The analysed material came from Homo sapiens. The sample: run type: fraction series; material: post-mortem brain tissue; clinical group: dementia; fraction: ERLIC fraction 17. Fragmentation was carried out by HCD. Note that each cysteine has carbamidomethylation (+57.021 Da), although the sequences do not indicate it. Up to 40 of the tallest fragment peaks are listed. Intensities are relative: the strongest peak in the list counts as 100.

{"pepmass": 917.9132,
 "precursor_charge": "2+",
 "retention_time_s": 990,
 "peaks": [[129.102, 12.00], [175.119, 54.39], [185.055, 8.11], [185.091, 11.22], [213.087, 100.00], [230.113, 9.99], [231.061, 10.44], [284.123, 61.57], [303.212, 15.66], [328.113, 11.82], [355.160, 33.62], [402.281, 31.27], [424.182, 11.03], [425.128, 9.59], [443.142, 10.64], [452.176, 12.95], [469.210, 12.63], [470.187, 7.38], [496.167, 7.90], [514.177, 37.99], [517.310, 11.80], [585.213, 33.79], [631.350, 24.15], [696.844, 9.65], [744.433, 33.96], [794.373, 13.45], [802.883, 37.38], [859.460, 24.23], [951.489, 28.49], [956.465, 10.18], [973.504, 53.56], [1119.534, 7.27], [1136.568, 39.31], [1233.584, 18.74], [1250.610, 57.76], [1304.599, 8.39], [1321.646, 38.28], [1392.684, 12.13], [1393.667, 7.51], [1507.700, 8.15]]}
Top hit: DDPDAANYNDINDVKR (high)
Modified residues: none
Theoretical neutral mass: 1833.8129 Da
Error: -0.6 ppm
Explained intensity: 86%
Species: Homo sapiens
Observed mass: 1833.812 Da
Residues whose order the peaks leave open: none
Assignments: int(DP) at 213.087 | int(PDA) at 284.123 | y10 at 1250.610 | y1 at 175.119 | y8 at 973.504 | y9 at 1136.568 | y11 at 1321.646 | b5 at 514.177 | y14++ at 802.883 | y6 at 744.433 | b6 at 585.213 | int(PDAA) at 355.160 | y3 at 402.281 | y7 at 859.460 | y5 at 631.350 | y10-NH3 at 1233.584 | y2 at 303.212 | y14-NH3++ at 794.373 | y12 at 1392.684 | b3 at 328.113 | y4 at 517.310 | int(DP-CO) at 185.091 | b4 at 443.142 | b2 at 231.061 | y12++ at 696.844 | b4-H2O at 425.128 | y13 at 1507.700 | b5-H2O at 496.167 | y9-NH3 at 1119.534